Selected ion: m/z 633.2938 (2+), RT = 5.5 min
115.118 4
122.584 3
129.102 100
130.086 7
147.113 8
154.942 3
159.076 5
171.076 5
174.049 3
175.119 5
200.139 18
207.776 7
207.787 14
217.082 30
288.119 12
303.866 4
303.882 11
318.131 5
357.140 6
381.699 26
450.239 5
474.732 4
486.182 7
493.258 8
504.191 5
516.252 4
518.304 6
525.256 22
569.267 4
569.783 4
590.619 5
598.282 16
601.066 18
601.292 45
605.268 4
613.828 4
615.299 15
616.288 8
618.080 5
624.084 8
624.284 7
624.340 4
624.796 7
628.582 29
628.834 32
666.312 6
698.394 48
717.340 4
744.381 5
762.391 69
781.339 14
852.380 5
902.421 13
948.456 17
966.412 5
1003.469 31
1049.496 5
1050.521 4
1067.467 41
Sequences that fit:
* TDTGEPM[Oxidation]GRGTK: probable
Modifications: oxidation on M7 | Error: +1.0 ppm | Bond coverage: 5 of 11 | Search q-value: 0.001 | From protein: Heat shock protein HSP 90-alpha (HSP90AA1, P07900) | Species: Homo sapiens | Order not fixed by the main ion series: T1-D2, G4-E5, P6-M7, G8-T11
Annotation:
y1-H2O	129.10
y1-NH3	130.09
y1	147.11
b2	217.08
TGE internal	288.12
b3	318.13
b4-H2O	357.14
y7^2	381.70
y9^2	474.73
b5-H2O	486.18
y10-CH4SO^2	493.26
b5	504.19
y10-H2O^2	516.25
y5	518.30
y10^2	525.26
parent-CH4SO^2	601.29
PM[Oxidation]GRGT internal	616.29
parent-H2O^2	624.28
y7-CH4SO	698.39
y7-H2O	744.38
y7	762.39
y9	948.46
y10	1049.50

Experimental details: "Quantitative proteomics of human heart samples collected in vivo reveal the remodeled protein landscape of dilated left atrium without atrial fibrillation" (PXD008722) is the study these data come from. The origin of the sample is Homo sapiens. Conditions of this sample: material: right atrium biopsy; clinical group: mitral valve regurgitation; fraction: 6. Proteolysis: trypsin. Instrument used: Q Exactive. Fragmentation used: HCD.